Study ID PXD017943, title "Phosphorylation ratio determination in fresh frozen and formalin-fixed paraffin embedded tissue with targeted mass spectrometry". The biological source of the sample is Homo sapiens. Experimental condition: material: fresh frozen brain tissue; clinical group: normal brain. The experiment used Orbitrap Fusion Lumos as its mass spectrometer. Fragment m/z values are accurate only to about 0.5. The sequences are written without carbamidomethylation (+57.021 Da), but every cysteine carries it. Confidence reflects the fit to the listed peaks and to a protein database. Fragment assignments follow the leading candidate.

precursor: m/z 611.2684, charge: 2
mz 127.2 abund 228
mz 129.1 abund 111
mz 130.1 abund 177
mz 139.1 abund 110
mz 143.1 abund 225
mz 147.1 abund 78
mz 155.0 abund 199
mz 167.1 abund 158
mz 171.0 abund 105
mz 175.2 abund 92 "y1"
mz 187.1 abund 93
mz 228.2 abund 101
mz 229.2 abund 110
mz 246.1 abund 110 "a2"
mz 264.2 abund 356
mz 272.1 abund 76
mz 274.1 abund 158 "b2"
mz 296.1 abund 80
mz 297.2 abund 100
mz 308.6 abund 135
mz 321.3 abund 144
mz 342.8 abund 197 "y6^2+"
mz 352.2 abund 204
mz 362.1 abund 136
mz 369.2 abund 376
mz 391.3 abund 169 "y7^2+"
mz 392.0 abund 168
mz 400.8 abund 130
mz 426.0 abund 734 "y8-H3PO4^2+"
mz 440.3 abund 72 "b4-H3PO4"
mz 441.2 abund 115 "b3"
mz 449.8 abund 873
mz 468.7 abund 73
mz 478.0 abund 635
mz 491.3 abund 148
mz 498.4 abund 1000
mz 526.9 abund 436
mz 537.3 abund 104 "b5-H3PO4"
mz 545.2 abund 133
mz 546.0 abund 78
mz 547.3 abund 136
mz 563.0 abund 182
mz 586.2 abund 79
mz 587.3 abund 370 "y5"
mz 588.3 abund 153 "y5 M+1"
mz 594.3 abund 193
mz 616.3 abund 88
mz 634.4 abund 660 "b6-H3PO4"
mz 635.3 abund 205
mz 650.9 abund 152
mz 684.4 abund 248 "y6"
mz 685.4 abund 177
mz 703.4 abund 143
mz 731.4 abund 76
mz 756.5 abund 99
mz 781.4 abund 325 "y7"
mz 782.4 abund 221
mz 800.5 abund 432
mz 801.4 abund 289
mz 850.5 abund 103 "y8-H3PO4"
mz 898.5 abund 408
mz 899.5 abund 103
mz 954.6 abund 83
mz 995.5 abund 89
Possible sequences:
  SWS[Phospho]PPPEVSR	medium
  DAHDVGSVS[Phospho]VR	very low